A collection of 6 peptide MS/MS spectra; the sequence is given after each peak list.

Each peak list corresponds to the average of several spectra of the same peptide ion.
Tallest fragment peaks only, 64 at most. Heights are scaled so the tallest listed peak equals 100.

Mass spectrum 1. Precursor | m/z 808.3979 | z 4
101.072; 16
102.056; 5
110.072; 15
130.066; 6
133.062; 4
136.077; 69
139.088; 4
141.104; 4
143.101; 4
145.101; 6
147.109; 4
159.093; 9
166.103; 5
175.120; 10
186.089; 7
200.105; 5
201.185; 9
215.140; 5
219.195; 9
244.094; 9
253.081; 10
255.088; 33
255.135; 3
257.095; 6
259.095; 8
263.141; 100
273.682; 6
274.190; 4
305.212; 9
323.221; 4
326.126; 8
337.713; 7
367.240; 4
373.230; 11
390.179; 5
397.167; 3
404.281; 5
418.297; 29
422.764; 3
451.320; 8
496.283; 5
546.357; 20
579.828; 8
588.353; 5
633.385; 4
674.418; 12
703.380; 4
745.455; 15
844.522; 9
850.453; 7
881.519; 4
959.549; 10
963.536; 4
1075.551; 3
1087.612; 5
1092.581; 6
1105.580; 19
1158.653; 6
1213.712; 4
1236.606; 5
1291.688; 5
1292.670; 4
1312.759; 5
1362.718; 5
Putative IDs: {"(itraq8)-LQQAVDQAYTQFHSLN(deam)GGQNADYIPF": 0.85, "(itraq8)-LQQAVDQAYTQFHSLNGGQN(deam)ADYIPF": 0.05}
The peaks do not settle the modification site.
Calculated monoisotopic mass: 3229.5623 Da; Protein's organism: Escherichia coli
Peak annotations (top candidate):
101.072; 16 Imm-Q
102.056; 5 unassigned
110.072; 15 Imm-H
130.066; 6 unassigned
133.062; 4 unassigned
136.077; 69 Imm-Y
139.088; 4 unassigned
141.104; 4 unassigned
143.101; 4 unassigned
145.101; 6 unassigned
147.109; 4 unassigned
159.093; 9 unassigned
166.103; 5 unassigned
175.120; 10 unassigned
186.089; 7 int(GQ)
200.105; 5 int(QA)
201.185; 9 unassigned
215.140; 5 unassigned
219.195; 9 unassigned
244.094; 9 int(DQ)
253.081; 10 unassigned
255.088; 33 unassigned
255.135; 3 unassigned
257.095; 6 unassigned
259.095; 8 unassigned
263.141; 100 y2
273.682; 6 unassigned
274.190; 4 unassigned
305.212; 9 intact tag
323.221; 4 unassigned
326.126; 8 unassigned
337.713; 7 unassigned
367.240; 4 unassigned
373.230; 11 unassigned
390.179; 5 unassigned
397.167; 3 unassigned
404.281; 5 unassigned
418.297; 29 b1
422.764; 3 unassigned
451.320; 8 unassigned
496.283; 5 unassigned
546.357; 20 b2
579.828; 8 unassigned
588.353; 5 unassigned
633.385; 4 unassigned
674.418; 12 b3
703.380; 4 unassigned
745.455; 15 b4
844.522; 9 b5
850.453; 7 unassigned
881.519; 4 unassigned
959.549; 10 b6
963.536; 4 unassigned
1075.551; 3 b16++
1087.612; 5 b7
1092.581; 6 unassigned
1105.580; 19 unassigned
1158.653; 6 b8
1213.712; 4 unassigned
1236.606; 5 unassigned
1291.688; 5 unassigned
1292.670; 4 unassigned
1312.759; 5 unassigned
1362.718; 5 unassigned

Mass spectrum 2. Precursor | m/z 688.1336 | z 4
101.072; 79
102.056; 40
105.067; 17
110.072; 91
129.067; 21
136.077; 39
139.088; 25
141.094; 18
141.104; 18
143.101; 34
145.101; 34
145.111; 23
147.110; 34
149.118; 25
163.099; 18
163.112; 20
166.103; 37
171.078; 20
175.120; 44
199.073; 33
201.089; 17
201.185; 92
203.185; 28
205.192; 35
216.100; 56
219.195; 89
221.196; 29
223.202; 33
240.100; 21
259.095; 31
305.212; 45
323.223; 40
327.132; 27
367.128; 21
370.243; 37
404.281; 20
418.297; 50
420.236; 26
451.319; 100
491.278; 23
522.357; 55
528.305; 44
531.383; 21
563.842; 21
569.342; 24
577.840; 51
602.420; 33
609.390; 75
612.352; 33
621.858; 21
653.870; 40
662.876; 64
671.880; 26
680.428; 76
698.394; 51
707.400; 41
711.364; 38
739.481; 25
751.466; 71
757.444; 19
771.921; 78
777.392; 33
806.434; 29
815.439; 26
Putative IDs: {"(itraq8)-LIAHVGC(cam)VSTAESQQLAASAK(itraq8)": 0.99}
Calculated monoisotopic mass: 2748.5054 Da; Protein's organism: Escherichia coli
Peak annotations:
101.072; 79 Imm-Q
102.056; 40 Imm-E
105.067; 17 unassigned
110.072; 91 Imm-H
129.067; 21 unassigned
136.077; 39 unassigned
139.088; 25 unassigned
141.094; 18 unassigned
141.104; 18 unassigned
143.101; 34 unassigned
145.101; 34 unassigned
145.111; 23 unassigned
147.110; 34 unassigned
149.118; 25 unassigned
163.099; 18 unassigned
163.112; 20 unassigned
166.103; 37 unassigned
171.078; 20 unassigned
175.120; 44 unassigned
199.073; 33 unassigned
201.089; 17 int(AE)
201.185; 92 unassigned
203.185; 28 unassigned
205.192; 35 unassigned
216.100; 56 int(SQ)
219.195; 89 unassigned
221.196; 29 unassigned
223.202; 33 unassigned
240.100; 21 unassigned
259.095; 31 unassigned
305.212; 45 intact tag
323.223; 40 unassigned
327.132; 27 unassigned
367.128; 21 unassigned
370.243; 37 b4++
404.281; 20 unassigned
418.297; 50 b1
420.236; 26 unassigned
451.319; 100 y1
491.278; 23 unassigned
522.357; 55 y2
528.305; 44 b7++
531.383; 21 b2
563.842; 21 unassigned
569.342; 24 unassigned
577.840; 51 b8++
602.420; 33 b3
609.390; 75 y3
612.352; 33 b9-H2O++
621.858; 21 unassigned
653.870; 40 unassigned
662.876; 64 b10-H2O++
671.880; 26 b10++
680.428; 76 y4
698.394; 51 b11-H2O++
707.400; 41 b11++
711.364; 38 unassigned
739.481; 25 b4
751.466; 71 y5
757.444; 19 unassigned
771.921; 78 b12++
777.392; 33 unassigned
806.434; 29 b13-H2O++
815.439; 26 b13++

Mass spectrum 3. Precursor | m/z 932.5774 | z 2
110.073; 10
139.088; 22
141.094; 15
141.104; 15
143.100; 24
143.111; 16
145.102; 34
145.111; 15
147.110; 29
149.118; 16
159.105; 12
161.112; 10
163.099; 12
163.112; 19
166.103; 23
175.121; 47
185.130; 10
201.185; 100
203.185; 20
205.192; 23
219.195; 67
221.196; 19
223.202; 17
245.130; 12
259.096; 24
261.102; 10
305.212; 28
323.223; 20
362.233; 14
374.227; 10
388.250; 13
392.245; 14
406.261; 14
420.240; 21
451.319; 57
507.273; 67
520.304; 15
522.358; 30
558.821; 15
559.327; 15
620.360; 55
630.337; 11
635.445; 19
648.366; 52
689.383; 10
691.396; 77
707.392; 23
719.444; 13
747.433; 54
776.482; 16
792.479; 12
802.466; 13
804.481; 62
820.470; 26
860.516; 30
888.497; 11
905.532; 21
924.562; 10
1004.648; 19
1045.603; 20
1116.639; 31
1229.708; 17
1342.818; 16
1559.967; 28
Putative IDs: {"(itraq8)-TNQVLGQALLAK(itraq8)": 0.99}
Calculated monoisotopic mass: 1863.1403 Da; Protein's organism: Escherichia coli
Peak annotations:
110.073; 10 unassigned
139.088; 22 unassigned
141.094; 15 unassigned
141.104; 15 unassigned
143.100; 24 unassigned
143.111; 16 unassigned
145.102; 34 unassigned
145.111; 15 unassigned
147.110; 29 unassigned
149.118; 16 unassigned
159.105; 12 unassigned
161.112; 10 unassigned
163.099; 12 unassigned
163.112; 19 unassigned
166.103; 23 unassigned
175.121; 47 unassigned
185.130; 10 unassigned
201.185; 100 unassigned
203.185; 20 unassigned
205.192; 23 unassigned
219.195; 67 unassigned
221.196; 19 unassigned
223.202; 17 unassigned
245.130; 12 unassigned
259.096; 24 unassigned
261.102; 10 unassigned
305.212; 28 intact tag
323.223; 20 unassigned
362.233; 14 unassigned
374.227; 10 unassigned
388.250; 13 unassigned
392.245; 14 unassigned
406.261; 14 b1
420.240; 21 unassigned
451.319; 57 y1
507.273; 67 unassigned
520.304; 15 b2
522.358; 30 y2
558.821; 15 unassigned
559.327; 15 unassigned
620.360; 55 a3
630.337; 11 unassigned
635.445; 19 y3
648.366; 52 b3
689.383; 10 unassigned
691.396; 77 unassigned
707.392; 23 unassigned
719.444; 13 a4
747.433; 54 b4
776.482; 16 unassigned
792.479; 12 unassigned
802.466; 13 unassigned
804.481; 62 unassigned
820.470; 26 unassigned
860.516; 30 b5
888.497; 11 unassigned
905.532; 21 unassigned
924.562; 10 unassigned
1004.648; 19 y7
1045.603; 20 b7
1116.639; 31 b8
1229.708; 17 b9
1342.818; 16 b10
1559.967; 28 unassigned

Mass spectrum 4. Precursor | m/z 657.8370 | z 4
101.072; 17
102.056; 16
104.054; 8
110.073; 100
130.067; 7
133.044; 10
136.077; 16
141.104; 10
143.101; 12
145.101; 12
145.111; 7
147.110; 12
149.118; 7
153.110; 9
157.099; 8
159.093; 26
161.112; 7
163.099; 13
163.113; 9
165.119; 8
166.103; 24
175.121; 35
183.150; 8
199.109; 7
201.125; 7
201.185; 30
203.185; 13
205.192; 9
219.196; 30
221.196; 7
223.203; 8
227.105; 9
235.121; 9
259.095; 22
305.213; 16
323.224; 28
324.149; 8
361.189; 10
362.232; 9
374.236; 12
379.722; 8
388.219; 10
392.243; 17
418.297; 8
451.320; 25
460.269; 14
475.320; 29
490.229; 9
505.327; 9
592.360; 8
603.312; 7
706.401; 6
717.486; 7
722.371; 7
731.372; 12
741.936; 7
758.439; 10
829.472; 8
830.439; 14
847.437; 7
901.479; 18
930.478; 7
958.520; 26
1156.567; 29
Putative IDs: {"(itraq8)-SLSNSAATLWHPEAHFDWVR": 0.99}
Calculated monoisotopic mass: 2627.3188 Da; Protein's organism: Escherichia coli
Peak annotations:
101.072; 17 unassigned
102.056; 16 Imm-E
104.054; 8 unassigned
110.073; 100 Imm-H
130.067; 7 unassigned
133.044; 10 unassigned
136.077; 16 unassigned
141.104; 10 unassigned
143.101; 12 unassigned
145.101; 12 unassigned
145.111; 7 unassigned
147.110; 12 unassigned
149.118; 7 unassigned
153.110; 9 unassigned
157.099; 8 unassigned
159.093; 26 Imm-W
161.112; 7 unassigned
163.099; 13 unassigned
163.113; 9 unassigned
165.119; 8 unassigned
166.103; 24 unassigned
175.121; 35 y1
183.150; 8 unassigned
199.109; 7 unassigned
201.125; 7 unassigned
201.185; 30 unassigned
203.185; 13 unassigned
205.192; 9 unassigned
219.196; 30 unassigned
221.196; 7 unassigned
223.203; 8 unassigned
227.105; 9 unassigned
235.121; 9 unassigned
259.095; 22 unassigned
305.213; 16 intact tag
323.224; 28 unassigned
324.149; 8 unassigned
361.189; 10 unassigned
362.232; 9 unassigned
374.236; 12 unassigned
379.722; 8 unassigned
388.219; 10 unassigned
392.243; 17 b1
418.297; 8 unassigned
451.320; 25 unassigned
460.269; 14 y3
475.320; 29 unassigned
490.229; 9 unassigned
505.327; 9 b2
592.360; 8 b3
603.312; 7 unassigned
706.401; 6 b4
717.486; 7 unassigned
722.371; 7 y5
731.372; 12 y11-H2O++
741.936; 7 unassigned
758.439; 10 unassigned
829.472; 8 unassigned
830.439; 14 unassigned
847.437; 7 y13++
901.479; 18 unassigned
930.478; 7 y7
958.520; 26 unassigned
1156.567; 29 y9

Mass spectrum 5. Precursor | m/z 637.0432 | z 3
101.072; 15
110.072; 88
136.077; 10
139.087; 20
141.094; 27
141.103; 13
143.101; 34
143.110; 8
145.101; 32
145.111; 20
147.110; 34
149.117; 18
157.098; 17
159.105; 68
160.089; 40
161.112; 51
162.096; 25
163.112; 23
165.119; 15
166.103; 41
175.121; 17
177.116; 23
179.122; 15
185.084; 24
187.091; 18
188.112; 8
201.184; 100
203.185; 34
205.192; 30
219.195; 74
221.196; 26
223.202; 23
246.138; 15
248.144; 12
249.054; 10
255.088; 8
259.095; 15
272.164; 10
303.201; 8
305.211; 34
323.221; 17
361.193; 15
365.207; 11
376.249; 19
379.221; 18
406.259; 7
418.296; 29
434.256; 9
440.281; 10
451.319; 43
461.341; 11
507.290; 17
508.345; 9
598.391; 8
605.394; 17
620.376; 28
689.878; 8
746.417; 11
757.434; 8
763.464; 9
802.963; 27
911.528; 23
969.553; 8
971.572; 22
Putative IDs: {"(itraq8)-LIC(cam)GIERPSAGK(itraq8)": 0.90}
Calculated monoisotopic mass: 1908.1076 Da; Protein's organism: Escherichia coli
Peak annotations:
101.072; 15 unassigned
110.072; 88 unassigned
136.077; 10 unassigned
139.087; 20 unassigned
141.094; 27 unassigned
141.103; 13 unassigned
143.101; 34 unassigned
143.110; 8 unassigned
145.101; 32 unassigned
145.111; 20 unassigned
147.110; 34 unassigned
149.117; 18 unassigned
157.098; 17 unassigned
159.105; 68 unassigned
160.089; 40 unassigned
161.112; 51 unassigned
162.096; 25 unassigned
163.112; 23 unassigned
165.119; 15 unassigned
166.103; 41 unassigned
175.121; 17 unassigned
177.116; 23 unassigned
179.122; 15 unassigned
185.084; 24 unassigned
187.091; 18 unassigned
188.112; 8 unassigned
201.184; 100 unassigned
203.185; 34 unassigned
205.192; 30 unassigned
219.195; 74 unassigned
221.196; 26 unassigned
223.202; 23 unassigned
246.138; 15 unassigned
248.144; 12 unassigned
249.054; 10 unassigned
255.088; 8 unassigned
259.095; 15 unassigned
272.164; 10 unassigned
303.201; 8 unassigned
305.211; 34 intact tag
323.221; 17 unassigned
361.193; 15 unassigned
365.207; 11 unassigned
376.249; 19 unassigned
379.221; 18 unassigned
406.259; 7 unassigned
418.296; 29 b1
434.256; 9 unassigned
440.281; 10 unassigned
451.319; 43 y1
461.341; 11 unassigned
507.290; 17 unassigned
508.345; 9 y2
598.391; 8 unassigned
605.394; 17 unassigned
620.376; 28 unassigned
689.878; 8 y10++
746.417; 11 y11++
757.434; 8 unassigned
763.464; 9 y5
802.963; 27 unassigned
911.528; 23 unassigned
969.553; 8 unassigned
971.572; 22 unassigned

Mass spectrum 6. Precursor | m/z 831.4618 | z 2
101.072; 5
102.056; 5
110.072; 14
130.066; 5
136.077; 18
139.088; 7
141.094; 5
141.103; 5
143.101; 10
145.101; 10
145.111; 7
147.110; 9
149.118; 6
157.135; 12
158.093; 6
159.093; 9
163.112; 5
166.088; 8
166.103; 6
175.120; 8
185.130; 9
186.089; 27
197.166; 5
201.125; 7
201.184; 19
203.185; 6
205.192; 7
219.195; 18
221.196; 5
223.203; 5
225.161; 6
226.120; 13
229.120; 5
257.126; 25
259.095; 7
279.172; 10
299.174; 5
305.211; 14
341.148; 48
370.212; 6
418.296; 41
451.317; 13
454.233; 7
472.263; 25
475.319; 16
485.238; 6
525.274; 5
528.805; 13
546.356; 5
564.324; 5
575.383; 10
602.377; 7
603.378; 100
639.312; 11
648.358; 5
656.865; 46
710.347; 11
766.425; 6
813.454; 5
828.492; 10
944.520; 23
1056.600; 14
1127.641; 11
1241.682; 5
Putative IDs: {"(itraq8)-LGQPQDIANAALF": 0.99}
Calculated monoisotopic mass: 1660.9091 Da; Protein's organism: Escherichia coli
Peak annotations:
101.072; 5 Imm-Q
102.056; 5 unassigned
110.072; 14 unassigned
130.066; 5 unassigned
136.077; 18 unassigned
139.088; 7 unassigned
141.094; 5 unassigned
141.103; 5 unassigned
143.101; 10 unassigned
145.101; 10 unassigned
145.111; 7 unassigned
147.110; 9 unassigned
149.118; 6 unassigned
157.135; 12 unassigned
158.093; 6 unassigned
159.093; 9 unassigned
163.112; 5 unassigned
166.088; 8 y1
166.103; 6 unassigned
175.120; 8 unassigned
185.130; 9 unassigned
186.089; 27 unassigned
197.166; 5 unassigned
201.125; 7 unassigned
201.184; 19 unassigned
203.185; 6 unassigned
205.192; 7 unassigned
219.195; 18 unassigned
221.196; 5 unassigned
223.203; 5 unassigned
225.161; 6 unassigned
226.120; 13 unassigned
229.120; 5 unassigned
257.126; 25 int(ANA)
259.095; 7 unassigned
279.172; 10 y2
299.174; 5 int(IAN)
305.211; 14 intact tag
341.148; 48 int(PQD)
370.212; 6 int(IANA)
418.296; 41 b1
451.317; 13 unassigned
454.233; 7 int(PQDI)
472.263; 25 unassigned
475.319; 16 b2
485.238; 6 unassigned
525.274; 5 int(PQDIA)
528.805; 13 unassigned
546.356; 5 unassigned
564.324; 5 unassigned
575.383; 10 a3
602.377; 7 unassigned
603.378; 100 b3
639.312; 11 int(PQDIAN)
648.358; 5 unassigned
656.865; 46 unassigned
710.347; 11 unassigned
766.425; 6 unassigned
813.454; 5 unassigned
828.492; 10 b5
944.520; 23 unassigned
1056.600; 14 b7
1127.641; 11 b8
1241.682; 5 b9

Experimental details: This sample is of Escherichia coli origin. These are HCD spectra.